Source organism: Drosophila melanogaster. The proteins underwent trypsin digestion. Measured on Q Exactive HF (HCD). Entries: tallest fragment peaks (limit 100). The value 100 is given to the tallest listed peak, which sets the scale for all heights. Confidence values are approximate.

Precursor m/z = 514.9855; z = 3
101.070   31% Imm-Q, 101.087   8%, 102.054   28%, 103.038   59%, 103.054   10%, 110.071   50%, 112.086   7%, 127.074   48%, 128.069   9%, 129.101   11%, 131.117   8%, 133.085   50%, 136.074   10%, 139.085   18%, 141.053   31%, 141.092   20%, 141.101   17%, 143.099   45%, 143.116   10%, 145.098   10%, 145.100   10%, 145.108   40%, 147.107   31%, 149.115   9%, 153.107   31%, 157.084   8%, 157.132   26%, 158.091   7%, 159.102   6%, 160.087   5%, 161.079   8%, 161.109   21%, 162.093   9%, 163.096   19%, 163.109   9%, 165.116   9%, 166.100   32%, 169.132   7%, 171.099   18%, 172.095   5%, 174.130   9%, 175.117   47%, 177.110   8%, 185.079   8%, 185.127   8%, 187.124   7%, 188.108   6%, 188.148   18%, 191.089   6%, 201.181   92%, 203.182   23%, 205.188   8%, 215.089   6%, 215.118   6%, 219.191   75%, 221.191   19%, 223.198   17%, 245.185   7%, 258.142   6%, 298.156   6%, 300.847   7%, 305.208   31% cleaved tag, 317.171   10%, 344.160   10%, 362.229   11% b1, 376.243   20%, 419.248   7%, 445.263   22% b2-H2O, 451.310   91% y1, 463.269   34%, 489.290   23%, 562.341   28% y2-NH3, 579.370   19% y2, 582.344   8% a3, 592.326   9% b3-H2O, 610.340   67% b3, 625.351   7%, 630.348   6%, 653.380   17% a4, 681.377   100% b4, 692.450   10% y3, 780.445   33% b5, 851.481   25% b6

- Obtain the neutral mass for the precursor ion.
  In daltons, 1541.935, from (m/z − 1.00728) × 3.

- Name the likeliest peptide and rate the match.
  (+304.21)-GTFAVALQK(+304.21)
Certainty: almost certain, 99%

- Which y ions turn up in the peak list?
  y1, y2 and y3.